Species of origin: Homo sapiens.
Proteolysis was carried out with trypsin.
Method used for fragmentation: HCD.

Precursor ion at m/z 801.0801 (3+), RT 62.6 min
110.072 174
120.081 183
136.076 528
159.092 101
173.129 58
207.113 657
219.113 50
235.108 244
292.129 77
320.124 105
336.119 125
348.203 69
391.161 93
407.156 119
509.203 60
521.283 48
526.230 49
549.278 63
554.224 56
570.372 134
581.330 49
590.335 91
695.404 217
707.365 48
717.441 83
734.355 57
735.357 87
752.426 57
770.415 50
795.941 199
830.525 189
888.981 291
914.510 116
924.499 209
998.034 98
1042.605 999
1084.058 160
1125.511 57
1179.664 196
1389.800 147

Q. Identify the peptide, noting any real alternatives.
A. AYGDFAWSNPLHPDIFPGLRK
Conf.: 99%
Alternative assignments: -

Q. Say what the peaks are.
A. 110.072 -> immonium H; 120.081 -> immonium F; 136.076 -> immonium Y; 159.092 -> immonium W; 207.113 -> a2; 219.113 -> int(FA); 235.108 -> b2; 292.129 -> b3; 320.124 -> int(GDF); 336.119 -> int(YGD); 348.203 -> int(PLH); 391.161 -> int(GDFA); 407.156 -> b4; 526.230 -> a5; 554.224 -> b5; 570.372 -> y5; 581.330 -> y10-H2O^2; 590.335 -> y10^2; 695.404 -> y12^2; 717.441 -> y6; 752.426 -> y13^2; 795.941 -> y14^2; 830.525 -> y7; 888.981 -> y15^2; 924.499 -> y16^2; 998.034 -> y17^2; 1042.605 -> y9; 1084.058 -> y19^2; 1179.664 -> y10; 1389.800 -> y12